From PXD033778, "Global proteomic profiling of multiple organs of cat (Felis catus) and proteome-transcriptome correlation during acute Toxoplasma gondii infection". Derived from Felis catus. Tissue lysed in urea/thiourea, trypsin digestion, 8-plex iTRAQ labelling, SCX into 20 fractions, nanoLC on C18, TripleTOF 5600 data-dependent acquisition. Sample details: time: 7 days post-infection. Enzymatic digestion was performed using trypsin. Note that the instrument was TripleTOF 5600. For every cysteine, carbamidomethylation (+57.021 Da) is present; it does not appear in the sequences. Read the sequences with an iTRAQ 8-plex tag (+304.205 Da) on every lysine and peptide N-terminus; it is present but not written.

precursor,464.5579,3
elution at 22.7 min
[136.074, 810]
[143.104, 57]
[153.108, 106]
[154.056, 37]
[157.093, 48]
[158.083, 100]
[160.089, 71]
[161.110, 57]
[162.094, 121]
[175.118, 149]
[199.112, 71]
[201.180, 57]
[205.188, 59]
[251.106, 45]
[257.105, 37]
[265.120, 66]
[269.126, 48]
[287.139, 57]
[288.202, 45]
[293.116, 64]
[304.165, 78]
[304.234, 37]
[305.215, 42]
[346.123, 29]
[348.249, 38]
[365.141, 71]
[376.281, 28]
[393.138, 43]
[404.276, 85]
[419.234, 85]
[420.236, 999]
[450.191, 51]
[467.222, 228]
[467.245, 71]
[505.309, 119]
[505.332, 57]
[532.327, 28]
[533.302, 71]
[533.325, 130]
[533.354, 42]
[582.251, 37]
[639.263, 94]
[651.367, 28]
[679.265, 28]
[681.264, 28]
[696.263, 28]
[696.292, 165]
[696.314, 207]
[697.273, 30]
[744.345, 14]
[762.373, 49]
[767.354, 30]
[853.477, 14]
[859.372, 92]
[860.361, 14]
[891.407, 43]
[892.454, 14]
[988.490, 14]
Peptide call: DIYGGDYER
Confidence: firm
Modifications: only the fixed ones
Monoisotopic mass: 1390.6672 Da
Precursor error: -11.0 ppm
Share of listed intensity explained: 56%
Backbone bonds with an ion: 8 of 8
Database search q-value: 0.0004
Measured neutral mass: 1390.652 Da
Order taken from the database: none
Annotation:
[136.074, 810] [immonium Y]
[143.104, 57] [unknown]
[153.108, 106] [unknown]
[154.056, 37] [unknown]
[157.093, 48] [unknown]
[158.083, 100] [unknown]
[160.089, 71] [unknown]
[161.110, 57] [unknown]
[162.094, 121] [unknown]
[175.118, 149] [y1]
[199.112, 71] [unknown]
[201.180, 57] [unknown]
[205.188, 59] [unknown]
[251.106, 45] [unknown]
[257.105, 37] [unknown]
[265.120, 66] [unknown]
[269.126, 48] [unknown]
[287.139, 57] [y2-NH3]
[288.202, 45] [unknown]
[293.116, 64] [unknown]
[304.165, 78] [y2]
[304.234, 37] [unknown]
[305.215, 42] [unknown]
[346.123, 29] [unknown]
[348.249, 38] [unknown]
[365.141, 71] [unknown]
[376.281, 28] [unknown]
[393.138, 43] [internal YGGD]
[404.276, 85] [unknown]
[419.234, 85] [unknown]
[420.236, 999] [b1]
[450.191, 51] [y3-NH3]
[467.222, 228] [y3]
[467.245, 71] [unknown]
[505.309, 119] [unknown]
[505.332, 57] [a2]
[532.327, 28] [unknown]
[533.302, 71] [unknown]
[533.325, 130] [b2]
[533.354, 42] [unknown]
[582.251, 37] [y4]
[639.263, 94] [y5]
[651.367, 28] [unknown]
[679.265, 28] [y6-NH3]
[681.264, 28] [unknown]
[696.263, 28] [unknown]
[696.292, 165] [y6]
[696.314, 207] [unknown]
[697.273, 30] [unknown]
[744.345, 14] [unknown]
[762.373, 49] [unknown]
[767.354, 30] [unknown]
[853.477, 14] [unknown]
[859.372, 92] [y7]
[860.361, 14] [unknown]
[891.407, 43] [unknown]
[892.454, 14] [unknown]
[988.490, 14] [unknown]